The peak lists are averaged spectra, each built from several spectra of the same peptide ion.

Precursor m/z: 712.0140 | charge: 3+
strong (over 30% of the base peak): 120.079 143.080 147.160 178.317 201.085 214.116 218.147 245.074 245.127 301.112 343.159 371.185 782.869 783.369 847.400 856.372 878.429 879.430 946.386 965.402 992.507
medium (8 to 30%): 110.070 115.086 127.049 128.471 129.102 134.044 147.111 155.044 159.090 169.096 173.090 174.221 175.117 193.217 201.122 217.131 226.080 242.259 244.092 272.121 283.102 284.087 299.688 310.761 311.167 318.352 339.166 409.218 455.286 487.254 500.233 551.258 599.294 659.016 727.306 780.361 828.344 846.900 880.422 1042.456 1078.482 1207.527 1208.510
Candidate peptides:
1. AAAEVGAPFIEIHTGCYADAK (prob. 99%)
Modified residues: none; Explained intensity: 42%; Protein: Pyridoxine 5'-phosphate synthase (pdxJ, P0A794); Protein positions: 143-163; Taxon: Escherichia coli; Residues whose order the peaks leave open: G6-A7, P8-I10, G15-D19
Peaks accounted for:
m/z 147.111: y1
m/z 218.147: y2
m/z 727.306: y7
m/z 828.344: y8
m/z 965.402: y9
m/z 1078.482: y10
m/z 1207.527: y11
m/z 782.869: y14++
m/z 846.900: y16++
m/z 143.080: b2
m/z 214.116: b3
m/z 343.159: b4
m/z 129.102: y1-H2O
m/z 201.122: y2-NH3
m/z 115.086: a2
m/z 272.121: AAE internal
m/z 371.185: AAEV internal
m/z 409.218: IHTG internal
m/z 487.254: PFIE internal
m/z 110.070: imm. H
m/z 120.079: imm. F
m/z 783.369: y14++ isotope
m/z 847.400: y16++ isotope

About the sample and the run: The sample was taken from Escherichia coli. MS/MS fragmentation: HCD.